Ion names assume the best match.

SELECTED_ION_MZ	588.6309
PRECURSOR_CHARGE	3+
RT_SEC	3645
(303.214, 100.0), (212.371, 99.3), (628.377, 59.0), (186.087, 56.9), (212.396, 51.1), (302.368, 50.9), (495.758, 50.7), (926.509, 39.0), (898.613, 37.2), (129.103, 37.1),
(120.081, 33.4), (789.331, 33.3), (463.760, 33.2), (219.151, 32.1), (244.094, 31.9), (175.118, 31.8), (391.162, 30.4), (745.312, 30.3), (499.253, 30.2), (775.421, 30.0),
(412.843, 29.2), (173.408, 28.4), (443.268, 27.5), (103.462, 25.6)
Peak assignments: imm(F) (120.081) | y1 (175.118) | b2 (186.087) | y2 (303.214) | NEF internal (391.162) | y8^2 (495.758) | y5 (628.377) | y6 (775.421) | y8-CH4SO (926.509)
Likeliest peptide: ANNEFVVTNM[+15.9949]PLDKR
ID confidence: fairly high
Modified residues: oxidation on M10
Calculated mass: 1762.8672 Da
Mass error: +2.1 ppm
Cleavages seen: 6 of 14
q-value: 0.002
From protein: Uncharacterized protein YBL059W (YBL059W, P34224)
Protein positions: 161-175

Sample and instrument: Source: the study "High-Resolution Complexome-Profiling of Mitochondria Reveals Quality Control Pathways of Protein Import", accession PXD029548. The origin of the sample is Saccharomyces cerevisiae. Sample conditions: material: isolated mitochondria; extract: digitonin-solubilised protein complexes, blue native gel slice; fraction: gel slice 113. Digest: trypsin. Spectra were acquired on Orbitrap Exploris 480.